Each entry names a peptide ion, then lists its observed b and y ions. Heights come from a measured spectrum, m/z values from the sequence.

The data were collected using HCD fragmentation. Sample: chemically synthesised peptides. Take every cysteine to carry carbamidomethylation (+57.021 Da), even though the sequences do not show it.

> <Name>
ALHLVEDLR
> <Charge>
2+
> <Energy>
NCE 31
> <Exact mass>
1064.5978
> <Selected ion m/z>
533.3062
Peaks
175.119 | 0.07 = y1
185.128 | 0.02 = b2
288.203 | 1.00 = y2
322.187 | 0.55 = b3
403.230 | 0.04 = y3
435.271 | 0.15 = b4
441.246 | 0.75 = y7^2
497.788 | 0.05 = y8^2
532.273 | 0.10 = y4
534.340 | 0.06 = b5
631.341 | 0.52 = y5
663.382 | 0.02 = b6
744.425 | 0.63 = y6
778.409 | 0.11 = b7
881.484 | 0.16 = y7
$$$$

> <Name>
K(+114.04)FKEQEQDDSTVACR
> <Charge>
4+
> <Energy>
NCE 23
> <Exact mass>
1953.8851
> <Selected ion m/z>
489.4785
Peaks
175.119 | 0.02 = y1
203.597 | 0.06 = y3^2
253.131 | 0.12 = y4^2
303.655 | 0.04 = y5^2
335.150 | 0.12 = y2
390.214 | 0.02 = b2
406.187 | 1.00 = y3
421.526 | 0.02 = b9^3
450.537 | 0.01 = b10^3
452.730 | 0.01 = b6^2
505.255 | 0.46 = y4
516.759 | 0.03 = b7^2
574.273 | 0.08 = b8^2
606.303 | 0.09 = y5
631.786 | 0.25 = b9^2
675.302 | 0.22 = b10^2
693.335 | 0.02 = y6
725.826 | 0.25 = b11^2
775.360 | 0.02 = b12^2
$$$$

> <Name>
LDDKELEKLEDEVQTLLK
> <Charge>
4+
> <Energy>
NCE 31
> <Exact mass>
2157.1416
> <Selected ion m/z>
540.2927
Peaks
147.113 | 0.31 = y1
187.144 | 0.06 = y3^2
229.118 | 0.16 = b2
237.668 | 0.02 = y4^2
260.197 | 0.41 = y2
301.697 | 0.07 = y5^2
344.145 | 0.08 = b3
351.231 | 0.07 = y6^2
373.281 | 0.19 = y3
443.558 | 0.04 = b11^3
472.240 | 0.08 = b4
474.329 | 0.79 = y4
482.268 | 0.01 = y12^3
486.256 | 0.12 = b8^2
486.572 | 0.06 = b12^3
542.798 | 0.04 = b9^2
594.330 | 0.03 = y10^2
601.283 | 0.20 = b5
602.387 | 1.00 = y5
605.675 | 0.03 = y15^3
607.319 | 0.22 = b10^2
644.018 | 0.07 = y16^3
664.833 | 0.63 = b11^2
671.353 | 0.05 = b17^3
682.360 | 0.21 = y17^3
701.456 | 0.15 = y6
714.367 | 0.24 = b6
729.354 | 0.73 = b12^2
778.888 | 0.15 = b13^2
830.498 | 0.03 = y7
842.917 | 0.04 = b14^2
843.409 | 0.32 = b7
843.962 | 0.06 = y14^2
893.441 | 0.02 = b15^2
945.525 | 0.03 = y8
971.504 | 0.07 = b8
1074.568 | 0.03 = y9
1084.589 | 0.06 = b9
1213.631 | 0.04 = b10
1328.658 | 0.03 = b11
$$$$

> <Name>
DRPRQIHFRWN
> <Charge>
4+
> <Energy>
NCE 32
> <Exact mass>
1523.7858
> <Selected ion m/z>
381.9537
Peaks
133.061 | 0.12 = y1
263.148 | 0.31 = b4^2
272.135 | 0.12 = b2
301.835 | 0.16 = b7^3
311.658 | 0.01 = y4^2
319.140 | 0.05 = y2
327.178 | 1.00 = b5^2
334.175 | 0.03 = y7^3
380.188 | 0.05 = y5^2
383.720 | 0.57 = b6^2
402.892 | 0.50 = b9^3
418.560 | 0.06 = y9^3
452.249 | 0.51 = b7^2
464.918 | 0.13 = b10^3
470.594 | 0.02 = y10^3
475.241 | 0.23 = y3
525.289 | 0.12 = b4
525.783 | 0.10 = b8^2
603.834 | 0.01 = b9^2
622.310 | 0.58 = y4
627.336 | 0.04 = y9^2
653.348 | 0.01 = b5
759.369 | 0.05 = y5
766.432 | 0.03 = b6
$$$$

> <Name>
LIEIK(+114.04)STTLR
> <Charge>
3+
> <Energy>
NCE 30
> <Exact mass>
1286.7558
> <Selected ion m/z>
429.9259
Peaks
175.119 | 0.13 = y1
227.175 | 0.27 = b2
288.203 | 0.08 = y2
356.218 | 0.14 = b3
389.251 | 0.22 = y3
410.238 | 0.27 = y6^2
466.780 | 0.11 = y7^2
490.298 | 0.30 = y4
531.301 | 0.06 = y8^2
577.330 | 1.00 = y5
587.843 | 0.05 = y9^2
819.468 | 0.27 = y6
932.552 | 0.07 = y7
1061.595 | 0.02 = y8
$$$$

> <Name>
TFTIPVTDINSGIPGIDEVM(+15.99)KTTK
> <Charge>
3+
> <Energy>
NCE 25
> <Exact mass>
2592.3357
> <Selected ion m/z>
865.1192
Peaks
249.123 | 0.24 = b2
350.171 | 0.45 = b3
463.255 | 0.11 = b4
617.821 | 0.08 = y11^2
852.450 | 0.03 = y7
967.477 | 0.03 = y8
967.991 | 0.08 = y18^2
1017.525 | 0.05 = y19^2
1066.051 | 1.00 = y20^2
1122.593 | 0.05 = y21^2
1173.117 | 0.08 = y22^2
1173.599 | 0.24 = b22^2
1234.635 | 0.21 = y11
$$$$